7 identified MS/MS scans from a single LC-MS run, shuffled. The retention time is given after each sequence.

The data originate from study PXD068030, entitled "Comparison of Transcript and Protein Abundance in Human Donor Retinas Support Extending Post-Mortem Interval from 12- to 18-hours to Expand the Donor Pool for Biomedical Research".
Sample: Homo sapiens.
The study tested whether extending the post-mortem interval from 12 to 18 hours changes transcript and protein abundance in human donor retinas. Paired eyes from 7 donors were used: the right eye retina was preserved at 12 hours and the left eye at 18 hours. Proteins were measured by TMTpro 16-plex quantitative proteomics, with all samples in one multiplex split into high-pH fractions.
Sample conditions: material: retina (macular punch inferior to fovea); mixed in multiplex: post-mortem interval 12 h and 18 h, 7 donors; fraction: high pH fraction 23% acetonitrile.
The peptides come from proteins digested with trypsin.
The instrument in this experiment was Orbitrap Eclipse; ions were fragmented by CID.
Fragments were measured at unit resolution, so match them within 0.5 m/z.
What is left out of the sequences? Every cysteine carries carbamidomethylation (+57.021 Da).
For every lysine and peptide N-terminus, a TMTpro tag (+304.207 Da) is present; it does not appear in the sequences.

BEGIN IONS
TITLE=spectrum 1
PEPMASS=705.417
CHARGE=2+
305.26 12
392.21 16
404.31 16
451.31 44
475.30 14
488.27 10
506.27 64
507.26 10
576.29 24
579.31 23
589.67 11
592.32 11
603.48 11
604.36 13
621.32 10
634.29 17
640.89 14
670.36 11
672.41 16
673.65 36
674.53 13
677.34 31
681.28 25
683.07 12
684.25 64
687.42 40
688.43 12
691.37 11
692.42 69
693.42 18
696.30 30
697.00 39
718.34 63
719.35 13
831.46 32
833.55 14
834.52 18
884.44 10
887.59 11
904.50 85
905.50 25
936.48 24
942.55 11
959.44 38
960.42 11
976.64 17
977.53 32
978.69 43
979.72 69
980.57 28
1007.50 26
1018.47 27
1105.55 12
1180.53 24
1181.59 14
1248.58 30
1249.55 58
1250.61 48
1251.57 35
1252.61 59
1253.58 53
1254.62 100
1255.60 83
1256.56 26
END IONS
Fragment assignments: 904.50 is y5, 692.42 is y3, 506.27 is b2, 718.34 is b4, 451.31 is y1, 959.44 is b6, 831.46 is b5, 696.30 is precursor-H2O++, 1018.47 is y6, 905.50 is y5 13C, 579.31 is y2, 693.42 is y3 13C, 404.31 is y4++, 392.21 is b1, 719.35 is b4 13C, 942.55 is b6-NH3, 960.42 is b6 13C, 507.26 is b2 13C, 488.27 is b2-H2O
Candidate: SNPDLQK (firm)
tR = 34.0 min

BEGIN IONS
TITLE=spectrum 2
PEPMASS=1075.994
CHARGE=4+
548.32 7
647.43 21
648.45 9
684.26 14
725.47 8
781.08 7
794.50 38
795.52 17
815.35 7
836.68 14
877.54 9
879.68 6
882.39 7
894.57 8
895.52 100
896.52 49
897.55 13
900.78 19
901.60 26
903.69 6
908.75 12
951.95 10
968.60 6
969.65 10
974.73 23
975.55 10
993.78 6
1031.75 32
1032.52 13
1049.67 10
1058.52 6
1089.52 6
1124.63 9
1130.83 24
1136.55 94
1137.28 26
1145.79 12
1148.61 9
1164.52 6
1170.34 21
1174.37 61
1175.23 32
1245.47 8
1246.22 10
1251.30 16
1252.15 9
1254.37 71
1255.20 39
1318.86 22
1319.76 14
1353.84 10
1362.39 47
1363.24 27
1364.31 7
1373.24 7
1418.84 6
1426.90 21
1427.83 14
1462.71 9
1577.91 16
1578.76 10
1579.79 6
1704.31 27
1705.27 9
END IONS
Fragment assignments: 895.52 is b5, 1136.55 is y30+++ or y19-H2O++, 1254.37 is y21++, 1174.37 is y20++, 896.52 is b5 13C, 1362.39 is y23++, 794.50 is b4, 1031.75 is y17++, 974.73 is y16++ or b6-H2O, 1318.86 is y22++, 1426.90 is y24++, 647.43 is b3, 795.52 is b4 13C, 1251.30 is b20++, 836.68 is y21+++, 1145.79 is y19++, 908.75 is y23+++, 1049.67 is b7, 1148.61 is b8, 648.45 is b3 13C, 877.54 is b5-H2O, 725.47 is y6, 548.32 is b2, 879.68 is y22+++, 968.60 is y8
Candidate: GWVFTPGVDDAESECGLDNFGDFDWVIENHGVEQR (firm)
tR = 103.0 min

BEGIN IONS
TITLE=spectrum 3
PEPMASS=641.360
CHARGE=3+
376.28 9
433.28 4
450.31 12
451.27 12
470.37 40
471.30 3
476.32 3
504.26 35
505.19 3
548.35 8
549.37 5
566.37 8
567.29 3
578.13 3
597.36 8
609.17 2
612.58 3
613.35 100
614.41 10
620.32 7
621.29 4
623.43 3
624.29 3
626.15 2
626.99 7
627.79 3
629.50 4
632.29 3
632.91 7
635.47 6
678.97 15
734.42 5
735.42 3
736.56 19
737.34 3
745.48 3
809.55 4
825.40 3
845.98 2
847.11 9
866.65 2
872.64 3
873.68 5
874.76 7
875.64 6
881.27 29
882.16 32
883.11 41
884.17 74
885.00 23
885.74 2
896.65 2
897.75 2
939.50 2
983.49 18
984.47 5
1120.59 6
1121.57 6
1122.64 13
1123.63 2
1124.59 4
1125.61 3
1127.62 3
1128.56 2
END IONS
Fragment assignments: 470.37 is b3++, 736.56 is b9++, 983.49 is y7, 678.97 is b8++, 451.27 is y1, 548.35 is y2-H2O, 566.37 is y2, 984.47 is y7 13C, 825.40 is y5, 567.29 is y2 13C, 939.50 is b3
Candidate: SKDGTGSDDK (firm)
tR = 25.2 min

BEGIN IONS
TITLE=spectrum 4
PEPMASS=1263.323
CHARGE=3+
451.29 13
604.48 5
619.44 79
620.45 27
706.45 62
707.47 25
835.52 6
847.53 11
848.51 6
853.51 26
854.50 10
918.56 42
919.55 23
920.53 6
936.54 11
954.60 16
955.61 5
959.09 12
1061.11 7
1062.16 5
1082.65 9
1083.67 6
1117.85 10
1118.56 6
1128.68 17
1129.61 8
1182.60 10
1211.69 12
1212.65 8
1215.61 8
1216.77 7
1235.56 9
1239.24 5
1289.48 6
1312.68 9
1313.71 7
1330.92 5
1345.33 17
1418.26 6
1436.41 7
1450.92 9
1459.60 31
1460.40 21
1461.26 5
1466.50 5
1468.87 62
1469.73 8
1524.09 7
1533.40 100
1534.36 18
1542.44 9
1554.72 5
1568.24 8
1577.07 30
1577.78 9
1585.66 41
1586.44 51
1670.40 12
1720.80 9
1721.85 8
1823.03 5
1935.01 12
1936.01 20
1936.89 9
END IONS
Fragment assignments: 619.44 is y3, 706.45 is y4, 918.56 is b6, 1585.66 is b26++, 1459.60 is b24-H2O++, 620.45 is y3 13C, 853.51 is y5, 707.47 is y4 13C, 919.55 is b6 13C, 1128.68 is b8, 954.60 is y6, 451.29 is y1, 1935.01 is b15, 959.09 is b15-H2O++, 1211.69 is y8, 847.53 is b5, 936.54 is y6-H2O, 1117.85 is b18++, 854.50 is y5 13C, 1312.68 is y9, 1720.80 is b13, 1082.65 is y7, 1129.61 is b8 13C, 1212.65 is y8 13C, 1721.85 is b13 13C, 1215.61 is b9, 1216.77 is b9 13C, 1061.11 is b17++, 1083.67 is y7 13C, 835.52 is y5-H2O, 848.51 is b5 13C, 955.61 is y6 13C, 604.48 is b3, 1554.72 is y11
Candidate: SLVQDAPLSDCTETIEGLELTEQTFSPAK (firm)
tR = 96.1 min

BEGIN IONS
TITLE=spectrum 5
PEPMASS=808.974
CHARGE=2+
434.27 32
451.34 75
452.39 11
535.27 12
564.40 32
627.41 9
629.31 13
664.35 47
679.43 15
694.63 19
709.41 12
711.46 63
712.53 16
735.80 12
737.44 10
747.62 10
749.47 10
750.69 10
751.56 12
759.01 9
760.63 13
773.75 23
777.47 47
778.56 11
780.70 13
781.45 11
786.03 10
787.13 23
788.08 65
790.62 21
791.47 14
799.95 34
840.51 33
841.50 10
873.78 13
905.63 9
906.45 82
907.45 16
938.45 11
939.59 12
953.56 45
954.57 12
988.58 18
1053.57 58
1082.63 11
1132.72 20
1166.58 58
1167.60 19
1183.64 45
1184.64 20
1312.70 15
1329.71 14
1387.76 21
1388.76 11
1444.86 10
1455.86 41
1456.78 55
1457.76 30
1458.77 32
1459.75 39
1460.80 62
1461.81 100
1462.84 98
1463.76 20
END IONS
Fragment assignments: 906.45 is b5, 451.34 is y1, 711.46 is y3, 1166.58 is b7, 1053.57 is b6, 777.47 is b4, 664.35 is b3, 953.56 is y5, 1183.64 is y7, 799.95 is precursor-H2O++, 840.51 is y4, 564.40 is y2, 434.27 is b1, 1184.64 is y7 13C, 1167.60 is b7 13C, 907.45 is b5 13C, 712.53 is y3 13C, 954.57 is y5 13C, 535.27 is b2, 778.56 is b4 13C, 452.39 is y1 13C, 1082.63 is y6, 749.47 is a4, 841.50 is y4 13C
Candidate: ETELEFLK (firm)
tR = 69.8 min

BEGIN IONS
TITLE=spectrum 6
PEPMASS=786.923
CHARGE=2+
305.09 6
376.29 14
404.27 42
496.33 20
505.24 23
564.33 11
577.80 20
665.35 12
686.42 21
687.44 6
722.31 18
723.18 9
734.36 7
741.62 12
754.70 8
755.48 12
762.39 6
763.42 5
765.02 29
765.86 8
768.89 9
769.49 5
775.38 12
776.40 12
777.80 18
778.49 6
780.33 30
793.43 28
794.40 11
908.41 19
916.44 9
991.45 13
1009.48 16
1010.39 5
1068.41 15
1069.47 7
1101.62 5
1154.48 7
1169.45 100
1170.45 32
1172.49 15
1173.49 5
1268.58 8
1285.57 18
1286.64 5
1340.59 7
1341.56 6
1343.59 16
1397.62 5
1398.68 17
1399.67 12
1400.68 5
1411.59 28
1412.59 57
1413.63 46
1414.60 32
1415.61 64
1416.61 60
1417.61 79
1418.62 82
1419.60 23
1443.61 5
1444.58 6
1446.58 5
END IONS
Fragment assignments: 1169.45 is y9, 404.27 is b1, 1170.45 is y9 13C, 780.33 is b4, 793.43 is y6, 505.24 is b2, 908.41 is y7 or b5, 1285.57 is b8, 777.80 is precursor-H2O++, 1398.68 is b9, 1009.48 is b6, 1068.41 is y8, 1172.49 is b7, 376.29 is a1, 991.45 is b6-H2O, 665.35 is b3 or y5, 1399.67 is b9 13C, 776.40 is y6-NH3, 775.38 is y6-H2O, 794.40 is y6 13C, 564.33 is y4, 1268.58 is b8-NH3, 1069.47 is y8 13C, 1154.48 is b7-H2O, 762.39 is b4-H2O, 1286.64 is b8 13C, 1173.49 is b7 13C, 1010.39 is b6 13C
Candidate: VTCDQTYLLR (firm)
tR = 53.7 min

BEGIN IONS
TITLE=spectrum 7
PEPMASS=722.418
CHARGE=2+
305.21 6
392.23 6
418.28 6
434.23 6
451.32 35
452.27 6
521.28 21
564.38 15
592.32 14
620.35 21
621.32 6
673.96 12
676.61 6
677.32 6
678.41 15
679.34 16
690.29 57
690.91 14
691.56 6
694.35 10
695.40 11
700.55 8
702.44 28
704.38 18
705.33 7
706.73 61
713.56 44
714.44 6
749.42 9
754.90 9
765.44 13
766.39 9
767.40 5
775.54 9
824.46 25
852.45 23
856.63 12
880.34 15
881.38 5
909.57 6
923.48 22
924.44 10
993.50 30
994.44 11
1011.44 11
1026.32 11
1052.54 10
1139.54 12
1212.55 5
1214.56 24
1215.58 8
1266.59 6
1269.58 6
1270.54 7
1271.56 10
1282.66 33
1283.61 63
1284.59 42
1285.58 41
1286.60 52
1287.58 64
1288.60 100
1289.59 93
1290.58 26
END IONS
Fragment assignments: 713.56 is precursor-H2O++, 451.32 is y1, 993.50 is b7, 852.45 is y5, 923.48 is y6, 521.28 is b2, 679.34 is b4, 678.41 is y3, 564.38 is y2, 880.34 is b6, 592.32 is b3, 765.44 is y4, 994.44 is b7 13C, 924.44 is y6 13C, 1052.54 is y7, 766.39 is b5, 452.27 is y1 13C, 392.23 is b1, 434.23 is y1-NH3, 767.40 is b5 13C, 881.38 is b6 13C
Candidate: SEASSNLK (firm)
tR = 30.9 min